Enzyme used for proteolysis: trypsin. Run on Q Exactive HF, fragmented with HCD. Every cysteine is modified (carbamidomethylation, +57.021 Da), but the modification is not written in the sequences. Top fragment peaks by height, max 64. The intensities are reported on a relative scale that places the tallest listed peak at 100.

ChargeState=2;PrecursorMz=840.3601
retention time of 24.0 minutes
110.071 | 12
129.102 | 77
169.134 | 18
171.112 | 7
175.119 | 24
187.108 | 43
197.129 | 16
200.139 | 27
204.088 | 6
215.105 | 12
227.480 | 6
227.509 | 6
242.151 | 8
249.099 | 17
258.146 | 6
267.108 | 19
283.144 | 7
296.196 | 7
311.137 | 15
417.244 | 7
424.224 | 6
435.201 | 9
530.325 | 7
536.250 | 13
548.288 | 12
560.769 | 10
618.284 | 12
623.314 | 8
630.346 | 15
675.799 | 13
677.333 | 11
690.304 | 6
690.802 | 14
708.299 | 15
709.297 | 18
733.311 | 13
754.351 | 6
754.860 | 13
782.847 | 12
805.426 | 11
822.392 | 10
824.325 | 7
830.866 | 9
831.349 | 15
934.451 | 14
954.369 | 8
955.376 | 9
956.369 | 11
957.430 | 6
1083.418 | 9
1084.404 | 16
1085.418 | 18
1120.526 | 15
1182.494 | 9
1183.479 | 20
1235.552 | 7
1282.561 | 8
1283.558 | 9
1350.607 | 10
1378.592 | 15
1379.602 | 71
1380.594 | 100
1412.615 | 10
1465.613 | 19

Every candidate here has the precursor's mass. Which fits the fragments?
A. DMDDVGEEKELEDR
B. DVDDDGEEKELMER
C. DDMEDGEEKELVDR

Select B (DVDDDGEEKELMER). Series b and y, matched ions: 2 for A, 16 for B and 2 for C.

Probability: 99%
Assigned peaks: 187.108 a2 | 175.119 y1 | 1465.613 y12 | 831.349 parent-H2O++ | 1120.526 y9 | 934.451 y7 | 675.799 y11++ | 733.311 y12++ | 618.284 y10++ | 215.105 b2 | 782.847 y13++ | 548.288 y4 | 805.426 y6 | 677.333 y5 | 1350.607 y11 | 560.769 y9++ | 435.201 y3 | 1235.552 y10
Further peaks fit a co-eluting peptide: VAKPVVEMDGDEMTR, 2+, precursor 838.90. Ions: 171.112 b2 | 536.250 y4 | 708.299 y6 | 954.369 y8 | 1083.418 y9 | 1378.592 y12